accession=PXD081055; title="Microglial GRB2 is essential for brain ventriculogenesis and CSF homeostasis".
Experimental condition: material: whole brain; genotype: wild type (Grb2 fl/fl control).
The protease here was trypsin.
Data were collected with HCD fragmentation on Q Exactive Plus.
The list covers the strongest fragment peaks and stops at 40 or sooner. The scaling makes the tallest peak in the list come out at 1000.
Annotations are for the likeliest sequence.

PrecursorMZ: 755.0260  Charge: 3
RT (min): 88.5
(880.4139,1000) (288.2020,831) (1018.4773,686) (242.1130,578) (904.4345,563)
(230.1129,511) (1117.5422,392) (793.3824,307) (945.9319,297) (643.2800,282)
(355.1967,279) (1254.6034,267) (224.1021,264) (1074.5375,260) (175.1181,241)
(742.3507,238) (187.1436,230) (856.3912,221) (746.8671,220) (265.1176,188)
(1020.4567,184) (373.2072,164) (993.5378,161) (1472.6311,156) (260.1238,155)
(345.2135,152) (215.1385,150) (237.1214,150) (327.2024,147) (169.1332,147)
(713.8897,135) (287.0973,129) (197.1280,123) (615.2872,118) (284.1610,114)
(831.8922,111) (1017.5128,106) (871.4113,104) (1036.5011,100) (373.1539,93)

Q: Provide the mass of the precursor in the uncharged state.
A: The calculation (m/z − 1.00728) × 3 returns 2262.056 Da.

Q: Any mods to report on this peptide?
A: No.

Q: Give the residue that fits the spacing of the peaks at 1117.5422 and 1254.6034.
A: Peak-to-peak difference 137.0612; matches histidine (H), residue mass 137.0589.

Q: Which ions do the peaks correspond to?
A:
175.1181	y_1
288.2020	y_2
904.4345	y_8
1018.4773	y_9
1117.5422	y_10
1254.6034	y_11
831.8922	y_15++
880.4139	y_16++
945.9319	y_17++
260.1238	b_3
373.2072	b_4
871.4113	y_16-H2O++
242.1130	b_3-H2O
355.1967	b_4-H2O
345.2135	a_4
187.1436	TI-CO internal
197.1280	TI-H2O internal
215.1385	TI internal
643.2800	PSSSFH internal

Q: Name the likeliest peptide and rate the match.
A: ASTIMPSSSFHVNPTSSEDLR
Match confidence: high, 99%

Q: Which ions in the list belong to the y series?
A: y1, y2, y8, y9, y10, y11, y15, y16 and y17.

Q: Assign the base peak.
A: What appears at m/z 880.4139 is y_16++, namely the last 16 residues (PSSSFHVNPTSSEDLR), charge 2+.

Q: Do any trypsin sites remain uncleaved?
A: Zero.

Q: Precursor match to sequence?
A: The calculated m/z is 755.0268, so the error is -1.1 ppm.